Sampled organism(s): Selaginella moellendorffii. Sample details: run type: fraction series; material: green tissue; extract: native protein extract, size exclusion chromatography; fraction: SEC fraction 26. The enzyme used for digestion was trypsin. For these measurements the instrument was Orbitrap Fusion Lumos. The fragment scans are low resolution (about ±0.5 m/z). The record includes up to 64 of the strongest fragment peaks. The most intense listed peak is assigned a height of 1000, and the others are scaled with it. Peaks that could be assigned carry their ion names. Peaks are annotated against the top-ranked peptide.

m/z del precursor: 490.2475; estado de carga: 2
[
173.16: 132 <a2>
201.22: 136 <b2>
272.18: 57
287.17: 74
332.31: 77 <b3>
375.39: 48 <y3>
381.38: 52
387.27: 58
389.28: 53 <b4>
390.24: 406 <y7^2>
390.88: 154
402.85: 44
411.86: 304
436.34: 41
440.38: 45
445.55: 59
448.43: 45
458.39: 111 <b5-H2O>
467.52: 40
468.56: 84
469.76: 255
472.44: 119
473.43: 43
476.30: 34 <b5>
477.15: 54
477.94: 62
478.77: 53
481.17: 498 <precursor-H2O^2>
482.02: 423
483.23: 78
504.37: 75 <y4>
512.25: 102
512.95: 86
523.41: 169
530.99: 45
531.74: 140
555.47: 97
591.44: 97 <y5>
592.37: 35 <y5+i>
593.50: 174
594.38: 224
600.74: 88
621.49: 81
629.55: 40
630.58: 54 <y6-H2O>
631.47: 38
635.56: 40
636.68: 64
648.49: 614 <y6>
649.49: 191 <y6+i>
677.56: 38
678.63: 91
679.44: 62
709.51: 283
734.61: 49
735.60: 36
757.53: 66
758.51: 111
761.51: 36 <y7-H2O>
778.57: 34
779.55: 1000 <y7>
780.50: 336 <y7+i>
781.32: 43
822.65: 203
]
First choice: SLMGSESLR [very strong]
Modifications: none
Elemental formula: C39H70N12O15S
Theoretical neutral mass: 978.4804 Da
Backbone bonds with an ion: 5 of 8
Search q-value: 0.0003
Organism: Selaginella moellendorffii
Residues whose order the peaks leave open: S1-L2, S7-R9